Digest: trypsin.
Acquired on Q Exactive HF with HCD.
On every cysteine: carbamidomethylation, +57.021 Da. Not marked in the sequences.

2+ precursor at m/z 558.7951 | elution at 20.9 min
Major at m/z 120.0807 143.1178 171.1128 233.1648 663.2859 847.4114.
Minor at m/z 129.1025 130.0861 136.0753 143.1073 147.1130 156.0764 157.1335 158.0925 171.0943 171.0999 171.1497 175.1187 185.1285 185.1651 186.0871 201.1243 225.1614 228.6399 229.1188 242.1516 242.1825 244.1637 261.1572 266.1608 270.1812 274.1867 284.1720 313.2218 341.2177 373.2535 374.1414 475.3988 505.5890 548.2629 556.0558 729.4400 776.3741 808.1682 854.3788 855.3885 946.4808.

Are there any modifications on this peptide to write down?
No modifications to list.

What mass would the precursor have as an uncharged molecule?
Taking the proton mass 1.00728 off the m/z and then multiplying by 2 gives 1115.576 Da.

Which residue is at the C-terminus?
Arginine [R].

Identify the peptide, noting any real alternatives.
AVVAIDNCVR (0.99)

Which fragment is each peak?
a2 = 143.12, internal AI-CO = 157.13, y1-NH3 = 158.09, b2 = 171.11, y1 = 175.12, internal AI = 185.13, internal ID-CO = 201.12, internal ID = 229.12, a3 = 242.18, b3 = 270.18, y2 = 274.19, a4 = 313.22, b4 = 341.22, y4 = 548.26, y5 = 663.29, y6 = 776.37, y7 = 847.41, y8 = 946.48

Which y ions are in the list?
y1, y2, y4, y5, y6, y7 and y8.